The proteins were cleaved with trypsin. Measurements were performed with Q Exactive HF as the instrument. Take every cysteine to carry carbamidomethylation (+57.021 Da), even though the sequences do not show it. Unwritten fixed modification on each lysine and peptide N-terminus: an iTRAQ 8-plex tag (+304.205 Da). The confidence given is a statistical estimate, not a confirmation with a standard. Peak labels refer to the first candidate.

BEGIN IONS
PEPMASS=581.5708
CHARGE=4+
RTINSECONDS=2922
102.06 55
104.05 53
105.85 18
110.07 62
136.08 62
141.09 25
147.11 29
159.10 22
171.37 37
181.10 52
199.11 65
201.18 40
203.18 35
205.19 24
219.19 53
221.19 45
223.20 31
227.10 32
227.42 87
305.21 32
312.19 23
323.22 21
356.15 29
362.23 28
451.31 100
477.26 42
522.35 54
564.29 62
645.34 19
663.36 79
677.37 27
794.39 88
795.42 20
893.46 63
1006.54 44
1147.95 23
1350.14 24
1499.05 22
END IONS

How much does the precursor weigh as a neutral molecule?
Neutral mass = 4 × (m/z − 1.00728) = 2322.254 Da.

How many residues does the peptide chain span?
16 residues.

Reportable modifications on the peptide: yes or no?
No reportable modification.

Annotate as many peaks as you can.
451.31  y_1 +K
522.35  y_2 +A
362.23  b_1 +G
477.26  b_2 +D
564.29  b_3 +S
663.36  b_4 +V
794.39  b_5 +M
893.46  b_6 +V
1006.54  b_7 +L
645.34  b_4-H2O
356.15  int. PEE
102.06  Imm-E
104.05  Imm-M
305.21  cleaved tag

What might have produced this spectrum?
GDSVMVLPTIPEEEAK
Match confidence: 99%

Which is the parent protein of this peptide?
Peroxiredoxin-6 (A0A8C2R608), residues 309 to 324; the same sequence is also encoded elsewhere (other genes: 3).

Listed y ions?
y1 and y2.